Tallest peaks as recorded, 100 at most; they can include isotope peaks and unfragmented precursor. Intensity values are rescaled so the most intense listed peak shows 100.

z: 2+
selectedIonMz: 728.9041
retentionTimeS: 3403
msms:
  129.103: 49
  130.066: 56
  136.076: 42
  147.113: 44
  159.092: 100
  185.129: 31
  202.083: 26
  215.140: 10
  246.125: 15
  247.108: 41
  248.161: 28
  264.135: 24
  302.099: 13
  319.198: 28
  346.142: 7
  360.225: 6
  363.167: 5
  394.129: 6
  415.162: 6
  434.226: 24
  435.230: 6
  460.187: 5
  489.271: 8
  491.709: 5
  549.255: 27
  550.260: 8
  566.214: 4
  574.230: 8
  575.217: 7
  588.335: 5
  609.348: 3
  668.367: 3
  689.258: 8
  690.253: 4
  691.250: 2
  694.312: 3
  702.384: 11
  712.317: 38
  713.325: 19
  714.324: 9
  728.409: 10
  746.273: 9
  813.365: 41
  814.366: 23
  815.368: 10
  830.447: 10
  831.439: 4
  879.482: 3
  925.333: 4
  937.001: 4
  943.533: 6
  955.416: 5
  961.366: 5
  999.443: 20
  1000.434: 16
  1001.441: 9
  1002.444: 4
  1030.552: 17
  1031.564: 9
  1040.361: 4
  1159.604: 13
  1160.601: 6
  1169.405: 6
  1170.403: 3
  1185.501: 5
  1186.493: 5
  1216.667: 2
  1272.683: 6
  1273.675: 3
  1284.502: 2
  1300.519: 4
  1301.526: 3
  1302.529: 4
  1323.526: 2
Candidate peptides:
  AIIESIQNVENVK	99%
Modifications: none
Formula: C63H109N17O22
Error: +0.2 ppm
Share of listed intensity explained: 22%
Cleavages seen: 10 of 12
Order not shown by the fragments: A1-I2, N11-V12
Peak assignments: y1-H2O at 129.103 | y1 at 147.113 | b2 at 185.129 | y3 at 360.225 | y4 at 489.271 | y5 at 588.335 | y6 at 702.384 | y7 at 830.447 | y8 at 943.533 | y9 at 1030.552 | y9+i at 1031.564 | y10 at 1159.604 | y10+i at 1160.601 | y11 at 1272.683

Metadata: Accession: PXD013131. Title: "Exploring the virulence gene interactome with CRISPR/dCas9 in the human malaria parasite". Species: Plasmodium falciparum 3D7. Recorded for this sample: strain: 3D7. The digesting enzyme was trypsin. Fragment spectra were generated by HCD and measured on Q Exactive HF-X.